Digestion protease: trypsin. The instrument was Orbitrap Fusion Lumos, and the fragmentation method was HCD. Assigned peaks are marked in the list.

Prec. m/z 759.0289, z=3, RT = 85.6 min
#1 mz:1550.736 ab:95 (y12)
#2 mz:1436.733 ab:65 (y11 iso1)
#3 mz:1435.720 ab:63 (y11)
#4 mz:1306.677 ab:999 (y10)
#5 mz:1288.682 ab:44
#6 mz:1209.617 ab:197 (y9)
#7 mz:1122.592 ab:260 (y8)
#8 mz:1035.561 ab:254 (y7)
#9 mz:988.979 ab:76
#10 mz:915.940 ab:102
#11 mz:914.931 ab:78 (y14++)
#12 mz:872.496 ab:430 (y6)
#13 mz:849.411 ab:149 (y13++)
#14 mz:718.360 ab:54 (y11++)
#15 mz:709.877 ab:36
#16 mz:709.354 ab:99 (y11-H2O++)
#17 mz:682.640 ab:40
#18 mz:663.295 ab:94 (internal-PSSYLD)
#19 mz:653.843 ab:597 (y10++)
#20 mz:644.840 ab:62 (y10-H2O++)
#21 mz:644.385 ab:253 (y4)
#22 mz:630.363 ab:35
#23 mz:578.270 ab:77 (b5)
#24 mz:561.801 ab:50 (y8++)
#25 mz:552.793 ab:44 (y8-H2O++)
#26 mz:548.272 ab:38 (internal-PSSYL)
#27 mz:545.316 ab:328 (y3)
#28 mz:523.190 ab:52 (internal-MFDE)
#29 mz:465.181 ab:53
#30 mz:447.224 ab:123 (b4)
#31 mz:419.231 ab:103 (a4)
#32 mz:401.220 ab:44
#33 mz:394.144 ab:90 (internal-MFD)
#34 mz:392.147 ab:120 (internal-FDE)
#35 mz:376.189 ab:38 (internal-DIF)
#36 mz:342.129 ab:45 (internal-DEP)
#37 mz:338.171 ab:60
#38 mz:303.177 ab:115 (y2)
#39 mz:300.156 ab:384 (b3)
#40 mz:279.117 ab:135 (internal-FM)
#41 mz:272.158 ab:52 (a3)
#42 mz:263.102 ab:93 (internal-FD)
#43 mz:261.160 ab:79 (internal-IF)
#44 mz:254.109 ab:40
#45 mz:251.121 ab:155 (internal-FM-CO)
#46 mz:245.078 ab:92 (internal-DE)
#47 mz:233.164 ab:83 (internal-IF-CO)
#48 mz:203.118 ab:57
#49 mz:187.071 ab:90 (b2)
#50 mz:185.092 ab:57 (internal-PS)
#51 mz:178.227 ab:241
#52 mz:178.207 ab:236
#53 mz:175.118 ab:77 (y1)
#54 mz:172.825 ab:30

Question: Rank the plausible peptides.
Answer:
* ADIFMFDEPSSYLDVK[GG]QR | 99%

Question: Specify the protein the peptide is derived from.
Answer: ATP-binding cassette sub-family E member 1 (ABCE1, P61221), residues 235 to 252.

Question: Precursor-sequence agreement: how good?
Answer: +1.0 ppm, based on a calculated m/z of 759.0282.